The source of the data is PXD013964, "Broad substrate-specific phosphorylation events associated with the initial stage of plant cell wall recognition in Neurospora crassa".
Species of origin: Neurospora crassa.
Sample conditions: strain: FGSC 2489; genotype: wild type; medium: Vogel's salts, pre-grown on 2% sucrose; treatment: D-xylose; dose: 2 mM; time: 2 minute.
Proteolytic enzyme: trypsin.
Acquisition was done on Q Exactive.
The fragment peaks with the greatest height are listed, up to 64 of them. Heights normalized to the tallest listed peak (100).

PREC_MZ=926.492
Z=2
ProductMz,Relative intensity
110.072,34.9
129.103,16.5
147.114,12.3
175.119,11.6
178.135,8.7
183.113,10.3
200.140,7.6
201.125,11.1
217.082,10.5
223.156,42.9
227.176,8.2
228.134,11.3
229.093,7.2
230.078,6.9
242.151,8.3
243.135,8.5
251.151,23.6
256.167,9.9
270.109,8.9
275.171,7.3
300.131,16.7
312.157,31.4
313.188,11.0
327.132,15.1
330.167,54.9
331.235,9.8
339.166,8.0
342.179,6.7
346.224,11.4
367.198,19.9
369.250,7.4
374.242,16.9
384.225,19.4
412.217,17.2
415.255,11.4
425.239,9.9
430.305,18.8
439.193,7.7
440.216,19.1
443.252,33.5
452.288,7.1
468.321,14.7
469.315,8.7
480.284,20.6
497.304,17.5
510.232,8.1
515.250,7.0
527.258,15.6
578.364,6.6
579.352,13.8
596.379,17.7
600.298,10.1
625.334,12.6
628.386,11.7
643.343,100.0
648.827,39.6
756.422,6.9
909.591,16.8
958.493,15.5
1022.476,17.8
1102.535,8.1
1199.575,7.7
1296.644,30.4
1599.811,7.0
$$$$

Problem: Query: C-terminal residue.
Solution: Lysine, K.

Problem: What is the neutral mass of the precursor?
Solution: The neutral mass is 1850.969 Da, from (m/z − 1.00728) × 2.

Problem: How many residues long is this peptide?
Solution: It contains 19 residues.

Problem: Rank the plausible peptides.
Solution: LSELIPPGSPEAASIDGAK
Confidence: very high

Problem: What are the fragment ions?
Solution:
y1 147.114
y3 275.171
y10 958.493
y12 1102.535
y13 1199.575
y13++ 600.298
y14 1296.644
y14++ 648.827
b2 201.125
b3 330.167
b4 443.252
y1-H2O 129.103
y2-H2O 200.140
y7-H2O 643.343
b2-H2O 183.113
b3-H2O 312.157
b4-H2O 425.239
a4 415.255
internal PPGS 339.166

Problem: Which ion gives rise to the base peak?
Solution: The signal at m/z 643.343 corresponds to y7-H2O, namely the last 7 residues (ASIDGAK), charge 1+ after loss of water.

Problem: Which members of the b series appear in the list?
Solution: b2, b3 and b4.

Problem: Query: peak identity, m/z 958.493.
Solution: That's y10 at m/z 958.493, in other words the last 10 residues (PEAASIDGAK), charge 1+.